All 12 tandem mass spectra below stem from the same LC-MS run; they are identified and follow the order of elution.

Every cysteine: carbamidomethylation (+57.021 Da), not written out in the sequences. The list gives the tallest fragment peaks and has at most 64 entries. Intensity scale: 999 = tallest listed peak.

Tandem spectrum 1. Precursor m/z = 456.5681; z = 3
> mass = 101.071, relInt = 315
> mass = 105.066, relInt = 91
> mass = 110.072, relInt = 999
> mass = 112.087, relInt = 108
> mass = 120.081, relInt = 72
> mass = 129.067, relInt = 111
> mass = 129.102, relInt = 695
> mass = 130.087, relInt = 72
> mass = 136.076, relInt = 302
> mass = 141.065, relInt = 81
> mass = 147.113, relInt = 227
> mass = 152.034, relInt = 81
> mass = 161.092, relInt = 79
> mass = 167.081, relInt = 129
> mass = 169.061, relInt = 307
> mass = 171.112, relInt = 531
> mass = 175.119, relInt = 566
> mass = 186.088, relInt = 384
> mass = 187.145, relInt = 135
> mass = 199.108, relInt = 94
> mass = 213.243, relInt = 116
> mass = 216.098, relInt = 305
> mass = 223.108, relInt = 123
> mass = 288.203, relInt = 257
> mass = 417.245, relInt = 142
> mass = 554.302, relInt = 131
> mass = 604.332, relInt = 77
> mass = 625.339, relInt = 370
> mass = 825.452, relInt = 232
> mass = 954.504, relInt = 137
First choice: PTSQESLAHELR
Match confidence: 0.99
Peak annotations:
y1: 175.119
y2: 288.203
y3: 417.245
y4: 554.302
y5: 625.339
y7: 825.452
y8: 954.504
b2: 199.108
a2: 171.112
internal SQ: 216.098
Q immonium: 101.071
H immonium: 110.072
R-17 immonium: 112.087

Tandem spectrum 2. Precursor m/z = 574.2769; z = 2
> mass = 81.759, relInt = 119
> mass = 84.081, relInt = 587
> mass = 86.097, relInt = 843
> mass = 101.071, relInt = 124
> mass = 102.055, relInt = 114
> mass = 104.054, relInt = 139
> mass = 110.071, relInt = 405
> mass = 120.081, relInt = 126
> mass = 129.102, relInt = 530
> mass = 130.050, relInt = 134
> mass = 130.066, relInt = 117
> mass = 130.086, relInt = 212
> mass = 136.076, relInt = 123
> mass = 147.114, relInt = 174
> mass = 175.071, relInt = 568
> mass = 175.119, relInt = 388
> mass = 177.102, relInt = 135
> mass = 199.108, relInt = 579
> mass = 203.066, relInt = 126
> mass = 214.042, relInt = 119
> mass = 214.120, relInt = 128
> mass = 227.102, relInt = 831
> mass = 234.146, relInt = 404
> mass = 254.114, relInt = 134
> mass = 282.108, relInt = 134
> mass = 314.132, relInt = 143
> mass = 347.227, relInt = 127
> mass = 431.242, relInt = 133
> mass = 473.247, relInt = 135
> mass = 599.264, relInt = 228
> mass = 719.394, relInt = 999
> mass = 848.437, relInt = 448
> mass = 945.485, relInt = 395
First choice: DSPESGIDISK
Match confidence: 0.99
Peak annotations:
y1: 147.114
y2: 234.146
y3: 347.227
y7: 719.394
y8: 848.437
y9: 945.485
y9^2: 473.247
b2: 203.066
y1-18: 129.102
y1-17: 130.086
b3-18: 282.108
a2: 175.071
internal PE-28: 199.108
internal PE: 227.102
internal PESGID: 599.264
K-17 immonium: 84.081
L/I immonium: 86.097
E immonium: 102.055

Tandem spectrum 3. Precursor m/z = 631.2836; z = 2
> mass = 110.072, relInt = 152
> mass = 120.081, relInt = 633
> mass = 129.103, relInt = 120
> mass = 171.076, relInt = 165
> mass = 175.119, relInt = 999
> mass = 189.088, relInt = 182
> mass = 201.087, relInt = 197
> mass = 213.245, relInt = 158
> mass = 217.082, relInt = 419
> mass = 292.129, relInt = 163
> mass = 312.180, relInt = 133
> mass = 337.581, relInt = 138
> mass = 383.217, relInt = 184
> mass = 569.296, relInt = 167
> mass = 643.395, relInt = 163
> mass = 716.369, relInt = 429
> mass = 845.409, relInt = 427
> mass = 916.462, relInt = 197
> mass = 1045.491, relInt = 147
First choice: TDEAEFWAHR
Match confidence: 0.99
Peak annotations:
y1: 175.119
y2: 312.180
y3: 383.217
y4: 569.296
y5: 716.369
y6: 845.409
y8: 1045.491
b2: 217.082
a2: 189.088
internal EA: 201.087
H immonium: 110.072
F immonium: 120.081

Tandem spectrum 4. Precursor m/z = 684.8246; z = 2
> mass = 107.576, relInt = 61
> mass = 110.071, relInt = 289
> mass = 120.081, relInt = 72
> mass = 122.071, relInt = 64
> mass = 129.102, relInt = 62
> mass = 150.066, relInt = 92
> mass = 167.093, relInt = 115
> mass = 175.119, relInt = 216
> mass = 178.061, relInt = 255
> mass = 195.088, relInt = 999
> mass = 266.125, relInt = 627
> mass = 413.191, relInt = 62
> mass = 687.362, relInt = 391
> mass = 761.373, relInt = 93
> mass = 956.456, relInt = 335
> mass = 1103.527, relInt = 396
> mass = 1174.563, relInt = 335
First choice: GHAFGPDTPWQR
Match confidence: 0.90
Peak annotations:
y1: 175.119
y5: 687.362
y8: 956.456
y9: 1103.527
y10: 1174.563
b2: 195.088
b3: 266.125
b4: 413.191
a2: 167.093
H immonium: 110.071
F immonium: 120.081

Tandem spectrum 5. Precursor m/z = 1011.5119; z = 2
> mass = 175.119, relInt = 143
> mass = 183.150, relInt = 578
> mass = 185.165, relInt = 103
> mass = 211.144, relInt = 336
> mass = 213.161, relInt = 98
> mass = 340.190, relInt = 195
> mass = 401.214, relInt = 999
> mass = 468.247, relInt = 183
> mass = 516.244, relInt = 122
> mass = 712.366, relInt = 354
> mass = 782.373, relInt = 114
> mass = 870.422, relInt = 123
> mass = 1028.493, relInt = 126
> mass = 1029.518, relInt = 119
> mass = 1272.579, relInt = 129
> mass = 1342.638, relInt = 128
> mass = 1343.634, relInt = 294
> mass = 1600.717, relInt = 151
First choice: LVPIEQAQDGTGTPVDPER
Match confidence: 0.90
Peak annotations:
y1: 175.119
y3: 401.214
y4: 516.244
y6: 712.366
y8: 870.422
y10: 1028.493
y13: 1342.638
b2: 213.161
a2: 185.165
internal PI-28: 183.150
internal PI: 211.144
internal PIE: 340.190
internal PIEQ: 468.247

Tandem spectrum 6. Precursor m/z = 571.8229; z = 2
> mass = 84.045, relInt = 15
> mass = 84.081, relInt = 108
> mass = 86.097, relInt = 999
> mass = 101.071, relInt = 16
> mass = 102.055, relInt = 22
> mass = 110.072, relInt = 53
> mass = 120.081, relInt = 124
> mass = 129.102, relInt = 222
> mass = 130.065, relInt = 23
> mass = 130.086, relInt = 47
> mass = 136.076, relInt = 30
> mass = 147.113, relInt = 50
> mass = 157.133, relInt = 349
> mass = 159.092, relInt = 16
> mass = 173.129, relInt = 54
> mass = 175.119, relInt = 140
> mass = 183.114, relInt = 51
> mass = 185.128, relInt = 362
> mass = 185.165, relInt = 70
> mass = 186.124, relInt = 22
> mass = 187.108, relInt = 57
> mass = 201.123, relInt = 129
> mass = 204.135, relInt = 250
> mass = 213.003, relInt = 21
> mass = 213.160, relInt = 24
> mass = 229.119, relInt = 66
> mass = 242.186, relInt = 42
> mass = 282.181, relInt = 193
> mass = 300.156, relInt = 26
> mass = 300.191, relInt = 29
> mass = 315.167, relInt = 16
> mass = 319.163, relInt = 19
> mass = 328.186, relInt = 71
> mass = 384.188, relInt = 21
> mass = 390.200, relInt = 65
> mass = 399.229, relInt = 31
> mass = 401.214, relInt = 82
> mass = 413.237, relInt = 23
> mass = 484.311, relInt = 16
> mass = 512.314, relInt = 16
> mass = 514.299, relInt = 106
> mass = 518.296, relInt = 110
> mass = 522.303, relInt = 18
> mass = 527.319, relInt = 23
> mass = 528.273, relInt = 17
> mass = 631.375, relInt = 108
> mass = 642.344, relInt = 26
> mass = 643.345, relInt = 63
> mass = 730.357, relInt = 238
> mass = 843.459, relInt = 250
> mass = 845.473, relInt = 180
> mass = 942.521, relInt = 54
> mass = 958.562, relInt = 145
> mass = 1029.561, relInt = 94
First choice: LSVLSEIPER
Match confidence: 0.99
Peak annotations:
y1: 175.119
y3: 401.214
y4: 514.299
y5: 643.345
y7: 843.459
y8: 942.521
y9: 1029.561
b2: 201.123
b3: 300.191
y3-17: 384.188
b2-18: 183.114
b3-18: 282.181
a2: 173.129
internal VL-28: 185.165
internal SV: 187.108
internal VL: 213.160
E-18 immonium: 84.045
L/I immonium: 86.097
E immonium: 102.055

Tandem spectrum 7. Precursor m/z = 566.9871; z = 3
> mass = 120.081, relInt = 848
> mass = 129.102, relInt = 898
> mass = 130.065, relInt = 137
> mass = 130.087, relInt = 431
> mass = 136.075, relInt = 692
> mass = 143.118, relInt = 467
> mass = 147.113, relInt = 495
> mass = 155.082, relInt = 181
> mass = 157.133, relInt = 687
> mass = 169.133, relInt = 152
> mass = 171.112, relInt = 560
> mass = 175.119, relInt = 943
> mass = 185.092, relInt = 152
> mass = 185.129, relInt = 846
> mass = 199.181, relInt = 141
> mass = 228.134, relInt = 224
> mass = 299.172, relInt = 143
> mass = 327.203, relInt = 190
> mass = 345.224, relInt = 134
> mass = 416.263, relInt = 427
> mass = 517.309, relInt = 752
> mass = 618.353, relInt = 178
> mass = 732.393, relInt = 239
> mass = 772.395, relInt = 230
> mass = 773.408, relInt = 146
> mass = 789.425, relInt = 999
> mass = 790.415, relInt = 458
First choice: LAVQAAATALGNTTAVAR
Match confidence: 0.90
Peak annotations:
y1: 175.119
y3: 345.224
y4: 416.263
y5: 517.309
y6: 618.353
y7: 732.393
y8: 789.425
b2: 185.129
y8-17: 772.395
a2: 157.133
internal AV-28: 143.118
internal AV: 171.112
internal VQ: 228.134
internal AVQ: 299.172

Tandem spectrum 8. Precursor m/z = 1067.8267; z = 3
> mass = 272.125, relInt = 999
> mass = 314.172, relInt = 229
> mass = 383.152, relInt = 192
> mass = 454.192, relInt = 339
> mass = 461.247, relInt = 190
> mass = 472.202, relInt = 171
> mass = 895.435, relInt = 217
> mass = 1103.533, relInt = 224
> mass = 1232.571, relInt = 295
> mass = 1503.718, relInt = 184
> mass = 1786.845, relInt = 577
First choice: EAAEALESIDDAEAPEGTAVEHAAAYESAQR
Match confidence: 0.90
Peak annotations:
y4: 461.247
y8: 895.435
y10: 1103.533
y11: 1232.571
y14: 1503.718
y17: 1786.845
b3: 272.125
b5: 472.202
b4-18: 383.152
b5-18: 454.192
internal EAL: 314.172

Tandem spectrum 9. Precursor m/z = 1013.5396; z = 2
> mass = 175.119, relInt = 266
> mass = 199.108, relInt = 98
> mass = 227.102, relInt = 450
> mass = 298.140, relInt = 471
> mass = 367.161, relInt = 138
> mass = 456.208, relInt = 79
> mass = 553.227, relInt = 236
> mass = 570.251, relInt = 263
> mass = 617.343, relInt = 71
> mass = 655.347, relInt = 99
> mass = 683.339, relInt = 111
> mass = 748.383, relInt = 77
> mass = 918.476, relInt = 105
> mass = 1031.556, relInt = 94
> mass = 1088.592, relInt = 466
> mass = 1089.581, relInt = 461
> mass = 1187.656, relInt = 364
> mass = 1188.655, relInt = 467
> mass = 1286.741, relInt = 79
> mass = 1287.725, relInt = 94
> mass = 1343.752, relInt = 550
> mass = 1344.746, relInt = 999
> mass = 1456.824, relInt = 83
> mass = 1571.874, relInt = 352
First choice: PEASANIGVVGLAVMGSNLAR
Match confidence: 0.99
Peak annotations:
y1: 175.119
y6: 617.343
y7: 748.383
y9: 918.476
y10: 1031.556
y11: 1088.592
y12: 1187.656
y13: 1286.741
y14: 1343.752
y15: 1456.824
b2: 227.102
b3: 298.140
b5: 456.208
b6: 570.251
b7: 683.339
b4-18: 367.161
b6-17: 553.227
a2: 199.108
y12 isotope: 1188.655

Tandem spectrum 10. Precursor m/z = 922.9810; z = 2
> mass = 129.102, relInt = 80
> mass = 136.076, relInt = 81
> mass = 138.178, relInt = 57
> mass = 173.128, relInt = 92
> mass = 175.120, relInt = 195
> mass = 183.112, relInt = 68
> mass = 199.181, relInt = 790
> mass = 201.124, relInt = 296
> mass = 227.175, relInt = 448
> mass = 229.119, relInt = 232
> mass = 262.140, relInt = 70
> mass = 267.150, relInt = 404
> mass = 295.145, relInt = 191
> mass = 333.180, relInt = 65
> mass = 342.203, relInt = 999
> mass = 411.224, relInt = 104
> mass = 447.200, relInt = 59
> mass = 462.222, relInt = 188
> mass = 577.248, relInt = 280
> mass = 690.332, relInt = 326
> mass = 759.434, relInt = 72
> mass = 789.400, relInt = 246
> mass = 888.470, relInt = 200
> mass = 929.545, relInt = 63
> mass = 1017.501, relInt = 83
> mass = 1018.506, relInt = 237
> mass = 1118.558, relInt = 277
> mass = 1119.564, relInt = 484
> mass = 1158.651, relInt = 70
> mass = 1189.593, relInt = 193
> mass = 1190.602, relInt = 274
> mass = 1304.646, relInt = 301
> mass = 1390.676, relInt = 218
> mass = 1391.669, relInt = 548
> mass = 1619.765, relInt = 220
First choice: LLDLSNATEVVLDEADK
Match confidence: 0.99
Peak annotations:
y2: 262.140
y3: 333.180
y4: 462.222
y5: 577.248
y6: 690.332
y7: 789.400
y8: 888.470
y10: 1118.558
y11: 1189.593
y13: 1390.676
b2: 227.175
b3: 342.203
y1-18: 129.102
a2: 199.181
internal LS-28: 173.128
internal LS-18: 183.112
internal LS: 201.124
internal LD: 229.119
y11 isotope: 1190.602

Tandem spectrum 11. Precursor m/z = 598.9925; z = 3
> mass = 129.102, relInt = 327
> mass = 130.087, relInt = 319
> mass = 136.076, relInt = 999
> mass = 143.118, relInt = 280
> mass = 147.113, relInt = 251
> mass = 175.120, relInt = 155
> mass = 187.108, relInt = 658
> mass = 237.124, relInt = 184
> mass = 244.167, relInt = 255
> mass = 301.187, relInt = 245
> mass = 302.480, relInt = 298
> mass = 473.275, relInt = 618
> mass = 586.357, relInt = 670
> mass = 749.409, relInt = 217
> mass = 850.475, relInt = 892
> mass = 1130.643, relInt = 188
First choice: IGFDTLGLQTYLTAGPK
Match confidence: 0.90
Peak annotations:
y1: 147.113
y2: 244.167
y3: 301.187
y5: 473.275
y6: 586.357
y8: 850.475
y1-18: 129.102
y1-17: 130.087
a2: 143.118
Y immonium: 136.076

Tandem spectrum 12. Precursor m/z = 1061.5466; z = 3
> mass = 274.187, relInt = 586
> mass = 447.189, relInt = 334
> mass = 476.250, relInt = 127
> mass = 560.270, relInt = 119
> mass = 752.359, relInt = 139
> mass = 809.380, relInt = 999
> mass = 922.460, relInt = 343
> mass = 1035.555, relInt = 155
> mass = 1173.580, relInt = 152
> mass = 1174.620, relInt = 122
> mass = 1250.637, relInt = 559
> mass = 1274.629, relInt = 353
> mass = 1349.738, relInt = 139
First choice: FLADSGLGAGNAVTPYGELVGSALLGFESDVR
Match confidence: 0.90
Peak annotations:
y2: 274.187
y4: 476.250
y6: 752.359
y7: 809.380
y8: 922.460
y9: 1035.555
y12: 1250.637
b13: 1173.580
b14: 1274.629
internal PYGE: 447.189
internal PYGEL: 560.270

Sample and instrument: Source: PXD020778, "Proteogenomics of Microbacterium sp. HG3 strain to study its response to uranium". The biological material was derived from Microbacterium sp. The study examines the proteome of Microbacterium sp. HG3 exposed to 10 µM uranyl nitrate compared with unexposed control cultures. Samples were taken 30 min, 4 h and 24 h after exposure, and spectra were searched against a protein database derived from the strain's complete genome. Conditions of this sample: strain: HG3. Protease: trypsin. What were the spectra measured on? Q Exactive HF.